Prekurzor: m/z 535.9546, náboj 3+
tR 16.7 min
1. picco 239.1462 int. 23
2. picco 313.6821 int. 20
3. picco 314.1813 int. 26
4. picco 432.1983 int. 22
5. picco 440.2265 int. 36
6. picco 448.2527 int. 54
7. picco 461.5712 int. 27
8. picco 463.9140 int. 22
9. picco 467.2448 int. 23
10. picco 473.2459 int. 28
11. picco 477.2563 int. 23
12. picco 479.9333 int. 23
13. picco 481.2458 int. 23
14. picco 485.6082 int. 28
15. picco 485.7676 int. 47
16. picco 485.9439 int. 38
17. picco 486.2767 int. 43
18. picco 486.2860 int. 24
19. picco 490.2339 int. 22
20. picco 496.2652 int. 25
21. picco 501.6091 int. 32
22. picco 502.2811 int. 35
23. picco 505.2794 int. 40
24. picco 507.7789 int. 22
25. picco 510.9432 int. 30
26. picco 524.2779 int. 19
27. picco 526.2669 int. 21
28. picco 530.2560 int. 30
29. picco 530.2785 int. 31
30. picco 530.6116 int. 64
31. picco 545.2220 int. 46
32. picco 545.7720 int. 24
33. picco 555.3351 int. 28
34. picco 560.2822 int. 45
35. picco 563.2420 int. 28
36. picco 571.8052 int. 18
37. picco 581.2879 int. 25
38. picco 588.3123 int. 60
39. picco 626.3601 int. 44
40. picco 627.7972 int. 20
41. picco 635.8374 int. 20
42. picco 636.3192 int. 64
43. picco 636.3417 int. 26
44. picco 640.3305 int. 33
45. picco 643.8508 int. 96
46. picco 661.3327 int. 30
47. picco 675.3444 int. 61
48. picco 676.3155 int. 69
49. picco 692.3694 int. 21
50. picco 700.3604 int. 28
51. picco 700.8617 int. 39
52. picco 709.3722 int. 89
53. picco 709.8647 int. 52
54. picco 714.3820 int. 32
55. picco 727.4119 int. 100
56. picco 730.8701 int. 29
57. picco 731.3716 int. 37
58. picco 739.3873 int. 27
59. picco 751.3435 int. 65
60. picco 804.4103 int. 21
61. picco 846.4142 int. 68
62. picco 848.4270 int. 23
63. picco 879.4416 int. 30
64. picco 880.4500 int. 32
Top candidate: KQALGGATKDMGKMLG (0.99)
Modified residues: none; Calculated monoisotopic mass: 1604.8378 Da; Precursor error: +2.6 ppm; Backbone bonds with an ion: 11 of 15
Interpreted peaks:
239.1462 → b2-H2O
313.6821 → b7++
440.2265 → y8++
448.2527 → y4
477.2563 → b10-NH3++
485.7676 → b10++
505.2794 → y5
526.2669 → y10++
530.2785 → p-NH3+++
545.7720 → y11-H2O++
555.3351 → b6
626.3601 → b7
636.3192 → y6
643.8508 → b13++
675.3444 → y14++
700.3604 → b14-H2O++
700.8617 → b14-NH3++
709.3722 → b14++
727.4119 → b8
730.8701 → y15-NH3++
731.3716 → y15-NH3++ isotope
739.3873 → y15++
751.3435 → y7
879.4416 → y8
880.4500 → y8 isotope

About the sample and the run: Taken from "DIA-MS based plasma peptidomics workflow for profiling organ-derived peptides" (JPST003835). The biological source of the sample is Mus musculus. Recorded for this sample: material: cerebellum; extract: endogenous peptide extract. These are peptides measured without any protease digest. The instrument was timsTOF HT.